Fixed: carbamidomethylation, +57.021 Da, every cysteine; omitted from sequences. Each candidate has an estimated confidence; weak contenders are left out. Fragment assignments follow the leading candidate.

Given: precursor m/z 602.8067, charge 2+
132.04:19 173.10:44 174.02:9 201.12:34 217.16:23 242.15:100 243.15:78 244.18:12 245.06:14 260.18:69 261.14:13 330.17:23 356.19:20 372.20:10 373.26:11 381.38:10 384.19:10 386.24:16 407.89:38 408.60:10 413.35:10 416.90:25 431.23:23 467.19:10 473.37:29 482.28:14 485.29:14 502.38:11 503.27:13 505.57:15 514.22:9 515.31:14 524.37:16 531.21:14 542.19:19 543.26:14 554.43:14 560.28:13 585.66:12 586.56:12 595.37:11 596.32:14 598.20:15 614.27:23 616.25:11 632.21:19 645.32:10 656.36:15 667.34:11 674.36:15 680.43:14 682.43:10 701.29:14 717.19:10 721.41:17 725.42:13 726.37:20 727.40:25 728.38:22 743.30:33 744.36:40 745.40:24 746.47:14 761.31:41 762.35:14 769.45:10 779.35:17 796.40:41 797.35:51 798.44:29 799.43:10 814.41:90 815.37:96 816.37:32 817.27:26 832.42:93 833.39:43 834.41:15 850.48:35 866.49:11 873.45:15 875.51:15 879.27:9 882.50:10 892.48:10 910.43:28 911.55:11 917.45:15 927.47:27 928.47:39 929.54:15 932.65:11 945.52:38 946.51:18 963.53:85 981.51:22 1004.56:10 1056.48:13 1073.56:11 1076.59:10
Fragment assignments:
* 132.04 = y1
* 173.10 = a2
* 201.12 = b2
* 242.15 = y2-H2O
* 260.18 = y2
* 330.17 = b3
* 356.19 = y3-NH3
* 373.26 = y3
* 431.23 = b4
* 560.28 = b5
* 645.32 = y6
* 674.36 = b6
* 743.30 = b7-H2O
* 744.36 = b7-NH3
* 745.40 = b7-NH3 13C
* 761.31 = b7
* 762.35 = b7 13C
* 814.41 = b8-H2O
* 815.37 = b8-NH3
* 816.37 = b8-NH3 13C
* 832.42 = b8
* 833.39 = b8 13C
* 875.51 = y8
* 927.47 = b9-H2O
* 928.47 = b9-NH3
* 929.54 = b9-NH3 13C
* 945.52 = b9
* 946.51 = b9 13C
* 1004.56 = y9
* 1056.48 = b10-NH3
* 1073.56 = b10
Best hit: SLETENSALQL
Confidence: 99%
Lower-ranked matches: -
Modifications: none
Calculated mass: 1203.5983 Da
Precursor error: +0.5 ppm
Backbone bonds with an ion: 9 of 10
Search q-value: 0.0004
Precursor neutral mass: 1203.599 Da
Specificity: one end was not made by the enzyme
Stretches of unproven order: S1-L2

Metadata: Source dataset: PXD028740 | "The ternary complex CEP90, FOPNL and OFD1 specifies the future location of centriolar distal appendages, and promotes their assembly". The sample was taken from Homo sapiens. Experimental condition: strain: HEK293 Flp-In T-REx; material: centrosome-nucleus complexes; extract: streptavidin pull-down (BioID). Digestion of the proteins employed trypsin. Recorded with CID fragmentation (instrument: Orbitrap Fusion). The fragment scans are low resolution (about ±0.5 m/z).